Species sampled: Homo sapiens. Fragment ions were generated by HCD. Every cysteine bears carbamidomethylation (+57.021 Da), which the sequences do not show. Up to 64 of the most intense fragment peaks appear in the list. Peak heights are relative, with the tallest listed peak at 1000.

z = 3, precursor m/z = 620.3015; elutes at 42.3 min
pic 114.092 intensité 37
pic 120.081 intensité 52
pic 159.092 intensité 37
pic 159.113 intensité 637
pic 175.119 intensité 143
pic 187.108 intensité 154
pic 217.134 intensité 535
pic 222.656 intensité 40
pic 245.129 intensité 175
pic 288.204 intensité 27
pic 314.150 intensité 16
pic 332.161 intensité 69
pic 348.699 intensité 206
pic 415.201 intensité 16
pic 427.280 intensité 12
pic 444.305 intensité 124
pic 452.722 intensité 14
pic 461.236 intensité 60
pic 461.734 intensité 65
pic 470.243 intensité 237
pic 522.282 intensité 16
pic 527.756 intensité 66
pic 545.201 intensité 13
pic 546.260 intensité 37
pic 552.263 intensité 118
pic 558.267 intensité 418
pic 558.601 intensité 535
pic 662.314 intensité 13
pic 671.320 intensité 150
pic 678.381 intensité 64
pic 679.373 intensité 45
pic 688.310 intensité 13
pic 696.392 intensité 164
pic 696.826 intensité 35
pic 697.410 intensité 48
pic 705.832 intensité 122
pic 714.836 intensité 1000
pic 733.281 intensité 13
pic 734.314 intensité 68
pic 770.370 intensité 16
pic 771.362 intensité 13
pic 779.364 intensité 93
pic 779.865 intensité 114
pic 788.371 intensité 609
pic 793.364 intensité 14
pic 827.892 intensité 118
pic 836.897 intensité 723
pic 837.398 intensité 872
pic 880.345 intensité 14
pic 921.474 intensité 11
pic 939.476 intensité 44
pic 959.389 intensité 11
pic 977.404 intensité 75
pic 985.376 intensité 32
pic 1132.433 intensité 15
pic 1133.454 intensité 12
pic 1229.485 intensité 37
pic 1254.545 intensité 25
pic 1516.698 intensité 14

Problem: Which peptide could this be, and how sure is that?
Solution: {"SVPFSTWDQDHDLRR": "99%"}

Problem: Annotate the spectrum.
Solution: 714.836 (y11(2+)) | 837.398 (y13(2+) iso1) | 836.897 (y13(2+)) | 159.113 (a2) | 788.371 (y12(2+)) | 217.134 (internal-PF-CO) | 558.601 (y13(3+) iso1) | 558.267 (y13(3+)) | 470.243 (y7(2+)) | 348.699 (y5(2+)) | 245.129 (internal-PF) | 696.392 (y5) | 187.108 (b2) | 671.320 (y10(2+)) | 175.119 (y1) | 444.305 (y3) | 705.832 (y11-H2O(2+)) | 827.892 (y13-H2O(2+)) | 779.865 (y12-H2O(2+) iso1) | 779.364 (y12-H2O(2+)) | 332.161 (internal-PFS) | 734.314 (internal-PFSTWD) | 527.756 (y8(2+)) | 461.734 (y7-NH3(2+)) | 678.381 (y5-H2O) | 461.236 (y7-H2O(2+)) | 120.081 (imm(F)) | 939.476 (y7) | 222.656 (y3(2+)) | 159.092 (imm(W)) | 314.150 (internal-PFS-H2O) | 522.282 (internal-HDLR) | 662.314 (y10-H2O(2+)) | 545.201 (internal-WDQD) | 427.280 (y3-NH3) | 921.474 (y7-H2O)